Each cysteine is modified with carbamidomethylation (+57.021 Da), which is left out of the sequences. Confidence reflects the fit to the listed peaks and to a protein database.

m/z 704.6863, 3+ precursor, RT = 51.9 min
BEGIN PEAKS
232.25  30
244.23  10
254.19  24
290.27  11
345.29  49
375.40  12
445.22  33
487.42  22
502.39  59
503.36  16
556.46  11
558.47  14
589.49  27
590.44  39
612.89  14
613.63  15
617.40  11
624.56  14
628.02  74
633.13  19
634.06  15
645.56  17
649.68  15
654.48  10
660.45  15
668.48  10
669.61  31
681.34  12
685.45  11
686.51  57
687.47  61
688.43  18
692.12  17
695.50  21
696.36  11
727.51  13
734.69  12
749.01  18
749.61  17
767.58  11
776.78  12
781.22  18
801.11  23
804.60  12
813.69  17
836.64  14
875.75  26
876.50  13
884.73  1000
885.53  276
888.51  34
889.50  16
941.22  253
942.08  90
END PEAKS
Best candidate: ACLPAFDAHQLWGSAAQLR [99%]
Calculated mass: 2111.0371 Da
Share of listed intensity explained: 57%
Backbone bonds with an ion: 5 of 18
Protein match: Protein kinase domain-containing protein (CHLRE_10g455000v5, A0A2K3DBF5)
Residues: 91-109
Measured neutral mass: 2111.037 Da
Residues the ladder does not order: A1-C2, P4-D7, A8-L11, W12-A15, A16-R19
Peak identities: y16^2 = 884.73 | y17^2 = 941.22 | y17^3 = 628.02 | b3 = 345.29 | y8 = 888.51 | y12^2 = 669.61 | b2 = 232.25 | y16-H2O^2 = 875.75 | y4 = 487.42 | y8 iso1 = 889.50

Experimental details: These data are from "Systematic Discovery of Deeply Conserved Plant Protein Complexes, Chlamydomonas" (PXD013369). Source organism: Chlamydomonas reinhardtii. Sample details: run type: fraction series; material: whole cells; fraction: 50. Digested with trypsin. Fragmentation method: CID. Expect fragment mass errors of up to 0.5 m/z.